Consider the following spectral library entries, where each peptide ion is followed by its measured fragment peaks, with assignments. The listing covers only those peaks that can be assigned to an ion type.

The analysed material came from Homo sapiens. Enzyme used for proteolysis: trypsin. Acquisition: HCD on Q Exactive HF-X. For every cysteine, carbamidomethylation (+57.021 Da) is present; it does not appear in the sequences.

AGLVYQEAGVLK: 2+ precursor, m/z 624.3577
101.072:15 [a(2)]
129.104:11 [y(1)-H2O]
136.077:29 [immonium Y]
147.113:29 [y(1)]
242.152:100 [b(3)]
260.199:16 [y(2)]
487.323:11 [y(5)]
615.350:21 [precursor-H2O++]
616.369:13 [y(6)]
727.399:13 [y(7)-NH3]
744.428:24 [y(7)]
907.493:81 [y(8)]
1006.556:26 [y(9)]
Estimated confidence: confident, 99%